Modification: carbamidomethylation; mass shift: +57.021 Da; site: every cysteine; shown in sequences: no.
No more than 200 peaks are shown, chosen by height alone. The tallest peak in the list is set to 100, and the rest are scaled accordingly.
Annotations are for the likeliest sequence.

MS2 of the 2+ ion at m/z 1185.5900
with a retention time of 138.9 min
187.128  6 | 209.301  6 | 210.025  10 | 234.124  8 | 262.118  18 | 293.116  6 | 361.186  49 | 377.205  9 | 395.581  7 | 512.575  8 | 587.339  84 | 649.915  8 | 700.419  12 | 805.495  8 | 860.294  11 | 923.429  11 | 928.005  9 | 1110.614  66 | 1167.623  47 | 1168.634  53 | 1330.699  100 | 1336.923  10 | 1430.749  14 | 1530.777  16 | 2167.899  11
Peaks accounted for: y3 +TEK at 377.205, y5 +PI at 587.339, y6 +L at 700.419, y10 at 1110.614, y11 +G at 1167.623, y12 +Y at 1330.699, y14 +TV at 1530.777, b2 +NF at 262.118, b3 +V at 361.186, b9-H2O at 923.429, a2 at 234.124, y11 M+1 at 1168.634
Putative IDs:
- NFVFSSSATVYGPPSELPITEK [very likely, 90%]
Elemental formula: C109H164N24O35
Calculated monoisotopic mass: 2369.1791 Da
Share of listed intensity explained: 80%
Bond coverage: 9 of 21
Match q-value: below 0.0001
Source protein: UDP-glucose 4-epimerase (gale-1, Q564Q1)
Protein's organism: Caenorhabditis elegans
Neutral mass: 2369.165 Da
Residues whose order the peaks leave open: N1-F2, F4-A8, T9-V10, P13-E16, P18-I19, T20-K22

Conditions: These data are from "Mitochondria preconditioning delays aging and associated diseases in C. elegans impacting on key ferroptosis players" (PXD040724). Sample organism: Caenorhabditis elegans. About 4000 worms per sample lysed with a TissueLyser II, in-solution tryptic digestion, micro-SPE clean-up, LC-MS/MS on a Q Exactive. Experimental condition: material: whole worms; extract: tryptic digest of worm lysate. Peptides were produced with trypsin as the protease. Acquired on Q Exactive.